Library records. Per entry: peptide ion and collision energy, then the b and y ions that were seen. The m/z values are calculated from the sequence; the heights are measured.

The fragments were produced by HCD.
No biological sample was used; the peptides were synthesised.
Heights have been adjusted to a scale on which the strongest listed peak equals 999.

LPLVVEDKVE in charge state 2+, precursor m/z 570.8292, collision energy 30
148.060 140 y(1)
211.144 739 b(2)
247.129 120 y(2)
324.228 360 b(3)
375.224 90 y(3)
423.297 240 b(4)
447.768 40 b(8)^2+
465.761 30 y(8)^2+
490.251 120 y(4)
497.303 70 b(9)^2+
514.287 999 y(9)^2+
522.365 50 b(5)
619.293 230 y(5)
651.408 40 b(6)
718.362 639 y(6)
766.435 80 b(7)
817.430 450 y(7)
894.529 110 b(8)
930.514 260 y(8)
993.598 40 b(9)
1027.567 110 y(9)

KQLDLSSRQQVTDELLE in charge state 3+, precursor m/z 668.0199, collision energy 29
148.060 460 y(1)
257.161 10 b(2)
261.145 320 y(2)
370.245 20 b(3)
485.272 30 b(4)
592.823 70 b(10)^2+
598.356 20 b(5)
642.357 130 b(11)^2+
692.881 90 b(12)^2+
750.394 300 b(13)^2+
759.394 10 y(13)^2+
814.916 999 b(14)^2+
871.458 859 b(15)^2+
928.000 170 b(16)^2+

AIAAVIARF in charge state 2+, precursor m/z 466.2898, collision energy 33
166.086 70 y(1)
185.128 350 b(2)
256.166 220 b(3)
303.192 10 y(5)^2+
322.187 20 y(2)
327.203 70 b(4)
393.224 120 y(3)
426.271 30 b(5)
506.309 310 y(4)
605.377 320 y(5)
676.414 350 y(6)
747.451 999 y(7)
766.493 10 b(8)

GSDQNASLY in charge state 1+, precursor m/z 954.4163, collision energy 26
260.088 46 b(3)
295.165 57 y(2)
382.197 34 y(3)
388.146 172 b(4)
453.234 23 y(4)
502.189 287 b(5)
567.277 103 y(5)
573.226 999 b(6)
660.258 609 b(7)
695.336 57 y(6)
773.342 861 b(8)
810.363 11 y(7)

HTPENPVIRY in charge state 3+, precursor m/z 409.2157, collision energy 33
182.081 190 y(1)
239.114 689 b(2)
324.197 250 y(5)^2+
336.167 30 b(3)
338.182 140 y(2)
451.266 999 y(3)
465.209 230 b(4)
550.335 629 y(4)
579.252 450 b(5)
647.388 599 y(5)

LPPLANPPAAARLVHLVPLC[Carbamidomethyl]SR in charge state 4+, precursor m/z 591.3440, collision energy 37
175.119 70 y(1)
211.144 340 b(2)
262.151 10 y(2)
308.197 50 b(3)
316.663 200 y(5)^2+
422.182 90 y(3)
492.318 20 b(5)
506.968 10 b(15)^3+
535.266 90 y(4)
553.987 10 y(15)^3+
585.343 30 b(12)^2+
586.338 160 y(16)^3+
606.361 50 b(6)
632.318 999 y(5)
703.414 490 b(7)
710.914 10 y(12)^2+
718.077 10 y(20)^3+
731.387 140 y(6)
746.432 60 y(13)^2+
750.428 20 y(21)^3+
759.949 130 b(15)^2+
781.951 80 y(14)^2+
816.491 30 b(16)^2+
830.477 390 y(15)^2+
844.471 60 y(7)
871.504 30 b(9)
879.004 699 y(16)^2+
914.551 20 b(18)^2+
936.025 170 y(17)^2+
971.544 310 y(18)^2+
1028.086 70 y(19)^2+
1080.598 10 y(9)

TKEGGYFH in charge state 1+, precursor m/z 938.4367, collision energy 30
156.077 999 y(1)
230.150 250 b(2)
303.145 749 y(2)
359.193 90 b(3)
466.208 360 y(3)
523.230 220 y(4)
580.251 699 y(5)
636.299 639 b(6)
709.294 749 y(6)
783.367 969 b(7)
837.389 110 y(7)